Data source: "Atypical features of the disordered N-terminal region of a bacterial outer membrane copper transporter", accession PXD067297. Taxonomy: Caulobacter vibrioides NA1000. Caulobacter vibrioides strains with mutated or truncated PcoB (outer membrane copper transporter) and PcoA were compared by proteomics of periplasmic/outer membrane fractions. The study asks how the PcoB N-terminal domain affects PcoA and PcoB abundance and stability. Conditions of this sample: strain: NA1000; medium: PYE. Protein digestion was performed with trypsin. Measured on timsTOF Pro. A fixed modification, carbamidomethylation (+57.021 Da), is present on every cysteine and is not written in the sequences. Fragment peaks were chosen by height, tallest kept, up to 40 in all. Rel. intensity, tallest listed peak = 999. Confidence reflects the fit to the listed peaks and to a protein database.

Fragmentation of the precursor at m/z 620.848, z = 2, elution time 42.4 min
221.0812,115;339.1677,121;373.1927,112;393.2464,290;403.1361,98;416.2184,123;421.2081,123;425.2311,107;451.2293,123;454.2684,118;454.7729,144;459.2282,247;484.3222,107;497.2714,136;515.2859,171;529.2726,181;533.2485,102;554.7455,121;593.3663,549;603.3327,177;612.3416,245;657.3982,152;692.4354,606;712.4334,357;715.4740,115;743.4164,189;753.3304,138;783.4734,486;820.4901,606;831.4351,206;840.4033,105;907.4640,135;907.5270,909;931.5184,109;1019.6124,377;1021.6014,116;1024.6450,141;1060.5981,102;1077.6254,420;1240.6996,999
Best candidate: YGLSQVTVVFK
How sure: 0.99
Elemental formula: C59H93N13O16; Calculated mass: 1239.6863 Da; Share of listed intensity explained: 53%; Bond coverage: 6 of 10; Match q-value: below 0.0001; Precursor neutral mass: 1239.681 Da
Interpreted peaks: 393.2464 -> y(3) | 421.2081 -> b(4) | 454.2684 -> y(8)²⁺ | 593.3663 -> y(5) | 612.3416 -> precursor-NH3²⁺ | 692.4354 -> y(6) | 820.4901 -> y(7) | 831.4351 -> b(8)-NH3 | 907.5270 -> y(8) | 1060.5981 -> y(10)-NH3 | 1077.6254 -> y(10) | 1240.6996 -> precursor